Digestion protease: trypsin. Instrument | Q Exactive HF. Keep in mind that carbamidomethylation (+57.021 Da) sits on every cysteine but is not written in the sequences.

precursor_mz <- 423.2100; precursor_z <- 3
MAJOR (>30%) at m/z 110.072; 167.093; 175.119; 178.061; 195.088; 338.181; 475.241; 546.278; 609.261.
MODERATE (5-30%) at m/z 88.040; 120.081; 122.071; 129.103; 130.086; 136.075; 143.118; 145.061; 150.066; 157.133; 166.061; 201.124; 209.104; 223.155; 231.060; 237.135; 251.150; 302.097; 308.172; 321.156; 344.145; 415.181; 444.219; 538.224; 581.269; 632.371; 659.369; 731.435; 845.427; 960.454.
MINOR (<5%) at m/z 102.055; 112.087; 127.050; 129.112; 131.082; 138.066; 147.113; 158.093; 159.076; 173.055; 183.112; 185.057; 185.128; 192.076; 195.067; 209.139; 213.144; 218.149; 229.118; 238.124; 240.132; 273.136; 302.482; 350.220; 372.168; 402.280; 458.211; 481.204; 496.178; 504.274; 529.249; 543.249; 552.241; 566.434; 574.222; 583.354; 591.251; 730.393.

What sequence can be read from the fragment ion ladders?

The precursor m/z of 423.2100 at charge 3+ translates to a neutral mass of 1266.608 Da.

y ions read from the C-terminal end; the starting point is water plus a proton (19.018):
y1 175.119: +156.101 = R
y2 338.181: +163.062 = Y
y3 475.241: +137.060 = H
y4 546.278: +71.037 = A
y6 730.393: +184.115 = tentatively A + L/I, order unknown
y7 845.427: +115.034 = D
y8 960.454: +115.027 = D
Step from the final y ion to the whole peptide (MH+): 307.16 = an open gap

b series, N-terminal end first, starting from the mass of a proton (1.007):
b2 195.088: +194.081 = tentatively G + H, order unknown
b3 308.172: +113.084 = L/I
b5 538.224: +230.052 = tentatively D + D
b6 609.261: +71.037 = A

From b 609.261, y 546.278 and the neutral mass: 113.08 = L/I

Putting the steps together: <gap 194.081>LDDALAHYR. This is not a full sequence. Each L may be isoleucine.

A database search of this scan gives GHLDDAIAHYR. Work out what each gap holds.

- GH: calculated 194.080, observed 194.081
Peptide mass: 1266.611 Da (calculated).

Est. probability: 99%
Assignments:
* 110.07 = immonium H
* 195.09 = b2
* 546.28 = y4
* 167.09 = a2
* 175.12 = y1
* 475.24 = y3
* 609.26 = b6
* 338.18 = y2
* 88.04 = immonium D
* 209.10 = internal-AH
* 251.15 = internal-HL
* 157.13 = internal-AI-CO
* 538.22 = b5
* 344.15 = internal-LDD
* 302.10 = internal-DDA
* 960.45 = y8
* 201.12 = internal-LD-CO
* 136.08 = immonium Y
* 581.27 = a6
* 415.18 = internal-LDDA
* 321.16 = y2-NH3
* 231.06 = internal-DD
* 308.17 = b3
* 845.43 = y7
* 223.16 = internal-HL-CO
* 591.25 = b6-H2O
* 458.21 = y3-NH3
* 730.39 = y6
* 158.09 = y1-NH3
* 481.20 = internal-HLDD
* 112.09 = immonium R-NH3
* 129.11 = immonium R
* 185.13 = internal-AI
* 529.25 = y4-NH3
* 238.12 = y3++
* 372.17 = internal-AHY
* 229.12 = internal-LD